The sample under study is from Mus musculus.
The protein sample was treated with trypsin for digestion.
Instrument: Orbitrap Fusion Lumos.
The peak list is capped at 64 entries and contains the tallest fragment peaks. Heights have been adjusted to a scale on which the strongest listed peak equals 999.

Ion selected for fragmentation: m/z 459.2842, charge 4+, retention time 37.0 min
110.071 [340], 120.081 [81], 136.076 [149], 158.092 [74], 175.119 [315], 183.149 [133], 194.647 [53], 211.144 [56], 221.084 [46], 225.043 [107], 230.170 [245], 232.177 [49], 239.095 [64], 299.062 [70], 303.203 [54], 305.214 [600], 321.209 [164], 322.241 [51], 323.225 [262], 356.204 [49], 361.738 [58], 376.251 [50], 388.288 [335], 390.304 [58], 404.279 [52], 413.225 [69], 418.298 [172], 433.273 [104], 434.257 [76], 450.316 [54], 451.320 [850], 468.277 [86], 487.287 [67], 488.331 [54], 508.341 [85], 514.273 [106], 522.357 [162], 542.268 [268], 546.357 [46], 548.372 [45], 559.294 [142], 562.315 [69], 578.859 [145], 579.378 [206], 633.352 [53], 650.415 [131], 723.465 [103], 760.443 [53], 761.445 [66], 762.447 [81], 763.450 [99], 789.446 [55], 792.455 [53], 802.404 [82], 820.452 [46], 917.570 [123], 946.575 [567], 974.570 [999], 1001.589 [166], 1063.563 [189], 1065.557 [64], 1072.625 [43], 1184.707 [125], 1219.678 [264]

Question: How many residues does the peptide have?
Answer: 12 residues in total.

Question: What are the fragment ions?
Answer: y1 +K(+304.21) = 451.32, y2 +A = 522.36, y3 +G = 579.38, y4 +A = 650.42, b3 +RAQ = 356.20, b4 +G = 413.23, b5 +E = 542.27, b6 +K(+304.21) = 974.57, b8 +PL = 1184.71, a5 = 514.27, a6 = 946.58, tag ion = 305.21

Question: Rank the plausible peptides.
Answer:
- RAQGEK(+304.21)PLAGAK(+304.21) (confidence 99%)